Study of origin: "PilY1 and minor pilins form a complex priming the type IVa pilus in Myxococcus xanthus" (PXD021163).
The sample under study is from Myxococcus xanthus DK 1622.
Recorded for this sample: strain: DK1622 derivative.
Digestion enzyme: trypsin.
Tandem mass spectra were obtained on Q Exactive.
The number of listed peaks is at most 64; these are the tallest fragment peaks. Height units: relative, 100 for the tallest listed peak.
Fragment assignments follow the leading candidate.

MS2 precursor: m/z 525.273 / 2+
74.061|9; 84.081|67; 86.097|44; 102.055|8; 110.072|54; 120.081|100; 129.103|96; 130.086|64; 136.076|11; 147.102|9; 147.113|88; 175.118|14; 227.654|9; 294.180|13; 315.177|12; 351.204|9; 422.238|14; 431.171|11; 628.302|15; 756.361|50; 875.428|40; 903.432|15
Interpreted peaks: 147.11: y(1) +K; 294.18: y(2) +F; 351.20: y(3) +G; 422.24: y(4) +A; 315.18: b(3) +GTR; 628.30: b(6) +PSE; 756.36: b(8) +AG; 903.43: b(9) +F; 129.10: y(1)-H2O; 130.09: y(1)-NH3; 74.06: Imm-T; 84.08: Imm-K-NH3; 102.06: Imm-E; 120.08: Imm-F
Putative peptide: GTRPSEAGFK, 0.99
Mods: none
Calculated mass: 1048.5302 Da
Bond coverage: 5 of 9
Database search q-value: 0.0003
From protein: NADH-quinone oxidoreductase subunit N (nuoN, Q1DDD3)
Precursor neutral mass: 1048.531 Da